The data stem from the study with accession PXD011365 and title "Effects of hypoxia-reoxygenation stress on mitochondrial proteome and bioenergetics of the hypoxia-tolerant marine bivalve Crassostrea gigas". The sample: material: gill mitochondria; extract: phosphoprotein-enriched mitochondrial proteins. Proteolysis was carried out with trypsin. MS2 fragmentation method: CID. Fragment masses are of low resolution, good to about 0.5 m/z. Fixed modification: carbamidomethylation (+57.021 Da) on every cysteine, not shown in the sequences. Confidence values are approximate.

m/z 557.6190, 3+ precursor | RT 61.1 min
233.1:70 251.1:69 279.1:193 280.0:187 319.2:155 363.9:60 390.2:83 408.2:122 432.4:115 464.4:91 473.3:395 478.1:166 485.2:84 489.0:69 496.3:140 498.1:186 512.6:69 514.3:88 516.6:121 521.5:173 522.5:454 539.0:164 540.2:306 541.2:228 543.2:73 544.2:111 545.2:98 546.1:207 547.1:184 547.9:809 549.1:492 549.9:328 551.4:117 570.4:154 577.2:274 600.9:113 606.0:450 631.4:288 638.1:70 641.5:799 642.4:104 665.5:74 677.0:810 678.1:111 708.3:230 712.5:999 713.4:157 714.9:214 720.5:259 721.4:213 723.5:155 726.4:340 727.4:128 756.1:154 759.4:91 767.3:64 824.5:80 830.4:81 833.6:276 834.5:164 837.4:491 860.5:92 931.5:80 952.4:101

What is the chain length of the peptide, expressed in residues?
The peptide has 15 residues.

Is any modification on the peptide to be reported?
No, none to report.

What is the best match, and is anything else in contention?
CSAAAAYLHPIVNQR
Est. probability: 0.99
Other possibilities: none

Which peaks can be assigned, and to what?
y13++ (712.5), y12++ (677.0), y11++ (641.5), y10++ (606.0), b9++ (473.3), y6 (726.4), y6-H2O (708.3), b3 (319.2), y9++ (570.4), y14++ (756.1), y6 M+1 (727.4), y7++ (432.4), b9-H2O++ (464.4), b6-H2O (514.3), b4 (390.2), y8++ (489.0), y6++ (363.9)